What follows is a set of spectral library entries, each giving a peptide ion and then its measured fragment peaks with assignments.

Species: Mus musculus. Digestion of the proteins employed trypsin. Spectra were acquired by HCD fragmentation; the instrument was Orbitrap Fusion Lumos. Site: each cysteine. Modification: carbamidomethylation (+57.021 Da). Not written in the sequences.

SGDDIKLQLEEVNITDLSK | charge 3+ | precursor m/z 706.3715
129.101 = 23 = y1-H2O+
145.060 = 27 = b2+
147.112 = 9 = y1+
173.490 = 17
183.112 = 7 = internal-LS-H2O
185.164 = 15
200.139 = 11 = internal-NI-CO
201.123 = 18 = internal-LS
213.159 = 7
214.118 = 8 = internal-VN
228.134 = 10 = internal-NI
229.118 = 36 = internal-DI
234.144 = 23 = y2+
242.149 = 8 = internal-LQ
243.133 = 9 = internal-LE
259.092 = 8 = internal-EE
260.087 = 19 = b3+
342.202 = 24
347.229 = 20 = y3+
357.103 = 7 = b4-H2O+
375.114 = 32 = b4+
389.182 = 19
429.222 = 12 = b8++
444.209 = 11 = internal-NITD
460.204 = 19 = a5+
462.256 = 24 = y4+
470.190 = 7 = b5-H2O+
483.330 = 17 = internal-IKLQ
488.198 = 19 = b5+
550.284 = 7 = b10++
557.287 = 7
563.304 = 73 = y5+
566.299 = 7
612.373 = 13
614.806 = 13 = b11++
676.389 = 40 = y6+
711.364 = 9 = b7-H2O+
713.387 = 7
727.330 = 7
729.376 = 17 = b7+
741.413 = 18
773.405 = 12 = y7-NH3+
775.408 = 7
790.432 = 100 = y7+
801.400 = 7
802.402 = 7
815.456 = 6 = y14++
815.960 = 10 = y14++ isotope
838.984 = 59
839.485 = 92
840.456 = 10
857.437 = 50 = b8+
872.477 = 9 = y8-NH3+
889.499 = 41 = y8+
970.520 = 24 = b9+
971.546 = 19
987.513 = 10
1001.525 = 7
1018.543 = 34 = y9+
1099.566 = 13 = b10+
1130.586 = 7
1147.588 = 16 = y10+
1228.605 = 17 = b11+
1260.674 = 6 = y11+
Probability: 99%

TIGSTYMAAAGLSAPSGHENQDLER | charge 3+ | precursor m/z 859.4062
120.080 = 6
129.102 = 16
136.075 = 12 = immonium Y
144.759 = 6
147.112 = 6
157.096 = 8
171.111 = 7 = internal-IG
173.493 = 84
175.118 = 15 = y1+
178.052 = 18
187.127 = 9
187.143 = 100 = a2+
210.025 = 75
211.008 = 10
212.020 = 22
212.103 = 8
215.139 = 31 = b2+
215.361 = 7
228.135 = 13
241.996 = 10
264.922 = 8
371.205 = 8
387.150 = 9
417.244 = 14 = y3+
474.133 = 7
540.206 = 8
564.248 = 9
620.806 = 12
641.296 = 36 = y11++
676.814 = 20 = y12++
691.318 = 10
702.390 = 12
703.383 = 10
720.330 = 16 = y13++
776.874 = 13 = y14++
779.387 = 10
804.357 = 9
805.378 = 36 = y15++
840.901 = 33 = y16++
853.365 = 16
876.416 = 21 = y17++
876.934 = 20
911.941 = 26 = y18++
916.428 = 8
933.432 = 9
970.993 = 9
977.460 = 20 = y19++
977.958 = 27 = y19++ isotope
978.445 = 16
988.959 = 14
1029.474 = 25
1030.456 = 11
1059.487 = 18
1063.503 = 12
1083.481 = 15
1103.034 = 15
1109.515 = 19 = y21++
1117.584 = 23
1119.557 = 9 = b12-H2O+
1153.005 = 11
1181.552 = 18 = y23++
1182.049 = 32 = y23++ isotope
1281.584 = 56 = y11+
1439.652 = 23 = y13+
Probability: 99%

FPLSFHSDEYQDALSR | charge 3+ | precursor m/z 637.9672
120.080 = 91 = immonium F
129.102 = 16
136.075 = 51 = immonium Y
173.497 = 49
175.118 = 22 = y1+
183.148 = 63 = internal-PL-CO
186.123 = 56
211.143 = 55 = internal-PL
214.118 = 28
217.133 = 28 = a2+
245.127 = 21 = b2+
262.150 = 17 = y2+
283.143 = 20
311.138 = 13
358.211 = 19 = b3+
371.239 = 14
375.236 = 23 = y3+
446.272 = 52 = y4+
447.264 = 21
457.206 = 15 = b8-H2O++
519.273 = 16
561.299 = 70 = y5+
571.356 = 19
589.279 = 18
590.309 = 34
629.343 = 12
651.788 = 13 = y11-H2O++
652.287 = 14 = y11-NH3++
660.792 = 35 = y11++
672.403 = 25
689.364 = 62 = y6+
690.359 = 41
734.330 = 11 = y12++
734.827 = 12 = y12++ isotope
738.348 = 14
747.892 = 11
748.395 = 17
769.341 = 20 = b13++
770.457 = 12
777.388 = 31
777.844 = 20 = y13++
778.366 = 42
785.488 = 28
790.424 = 49
825.382 = 11 = y14-H2O++
825.879 = 19 = b14++
834.388 = 36 = y14++
834.889 = 45 = y14++ isotope
850.440 = 15
851.430 = 16
852.425 = 24 = y7+
874.410 = 13 = y15-NH3++
882.915 = 32 = y15++
900.513 = 40
913.406 = 16 = b8-H2O+
918.483 = 42
964.496 = 12
981.465 = 15 = y8+
1061.477 = 11
1063.580 = 100
1065.554 = 62
1096.495 = 11 = y9+
1178.638 = 14
1183.521 = 32 = y10+
Probability: 99%

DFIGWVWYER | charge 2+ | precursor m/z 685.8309
120.080 = 16 = immonium F
130.086 = 3
136.075 = 4 = immonium Y
138.603 = 3
142.233 = 2
144.283 = 2
147.112 = 8
159.091 = 13 = immonium W
173.493 = 35
175.118 = 15 = y1+
181.635 = 3
185.092 = 4
199.179 = 4
210.024 = 15
213.086 = 5
213.582 = 3
215.140 = 4
219.149 = 18
235.086 = 4
235.107 = 52 = a2+
244.108 = 5 = internal-GW
247.143 = 9
250.016 = 7
255.229 = 4
263.102 = 45 = b2+
286.152 = 4 = y2-H2O+
293.137 = 6
293.171 = 7
294.183 = 4
326.174 = 4
327.171 = 4
346.175 = 5
347.234 = 4
376.188 = 4 = b3+
404.158 = 6
404.703 = 4
433.206 = 7 = b4+
457.242 = 6
467.226 = 11 = y3+
480.257 = 14
481.197 = 5
579.334 = 7
579.961 = 4
580.306 = 4
606.483 = 4
623.251 = 7
653.305 = 38 = y4+
666.353 = 8
752.373 = 39 = y5+
767.407 = 18
783.434 = 6
869.435 = 5
869.939 = 6
905.446 = 4
907.454 = 5
912.469 = 7
921.434 = 5 = y6-NH3+
938.453 = 25 = y6+
995.474 = 100 = y7+
1026.573 = 5
1097.532 = 5
1108.560 = 20 = y8+
1170.579 = 8
Probability: 99%

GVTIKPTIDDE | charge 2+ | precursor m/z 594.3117
120.080 = 37
129.101 = 100 = a2+
130.049 = 9 = y1-H2O+
136.075 = 7
148.060 = 47 = y1+
157.096 = 28 = b2+
160.042 = 20
173.486 = 9
175.118 = 8
178.052 = 11
185.055 = 9
187.143 = 26 = internal-TI-CO
191.117 = 13
203.065 = 9 = internal-DD-CO
210.024 = 11
213.123 = 7
215.138 = 11 = internal-TI
217.081 = 7
231.060 = 17 = internal-DD
240.134 = 25 = b3-H2O+
245.076 = 17 = y2-H2O+
251.051 = 8
252.035 = 50
258.144 = 36 = b3+
263.086 = 44 = y2+
269.062 = 8
308.043 = 8
309.093 = 16
325.223 = 11
326.054 = 13
334.139 = 12
343.234 = 9 = a4+
353.218 = 23 = b4-H2O+
359.240 = 9
371.228 = 10 = b4+
378.113 = 6 = y3+
427.218 = 11 = internal-PTID
430.232 = 10
440.285 = 11 = internal-TIKP
542.246 = 19 = internal-PTIDD
546.244 = 6
555.314 = 12
558.786 = 7
654.415 = 9
666.318 = 9
666.821 = 17
670.340 = 17
689.299 = 43 = y6+
697.428 = 7 = b7+
723.363 = 8
723.865 = 9
769.445 = 8
772.373 = 7
780.876 = 23
799.382 = 14 = y7-H2O+
810.506 = 12 = b8+
816.399 = 12
817.395 = 41 = y7+
884.473 = 15
925.534 = 11 = b9+
930.476 = 11 = y8+
1013.509 = 7 = y9-H2O+
1031.526 = 27 = y9+
1040.563 = 9 = b10+
Probability: 99%

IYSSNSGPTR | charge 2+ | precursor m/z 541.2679
129.102 = 15
136.075 = 36 = immonium Y
140.475 = 3
158.092 = 4 = y1-NH3+
173.482 = 6
173.500 = 15
175.118 = 12 = y1+
185.267 = 3
245.076 = 3
249.159 = 46 = a2+
253.165 = 5
270.190 = 4
277.154 = 12 = b2+
286.186 = 3
287.217 = 5
288.203 = 4
290.146 = 7
313.198 = 8
364.183 = 4 = b3+
369.224 = 6
370.207 = 4
395.203 = 8
398.286 = 16
399.271 = 12
413.214 = 65 = y4-NH3+
414.223 = 11
416.298 = 13
426.283 = 9
430.240 = 18 = y4+
456.255 = 4
462.749 = 50
473.272 = 3
477.262 = 11
491.675 = 5
496.288 = 15
497.320 = 26
513.338 = 4
517.271 = 4 = y5+
523.303 = 5
524.282 = 7
532.304 = 6
532.787 = 4
629.343 = 5
631.314 = 8 = y6+
686.310 = 4
718.348 = 16 = y7+
728.413 = 5
730.379 = 6
770.852 = 4
787.370 = 5 = y8-H2O+
793.375 = 8
805.380 = 100 = y8+
827.438 = 25
856.465 = 7
908.397 = 5
950.426 = 4 = y9-H2O+
952.407 = 4
953.527 = 10
968.443 = 20 = y9+
Probability: 99%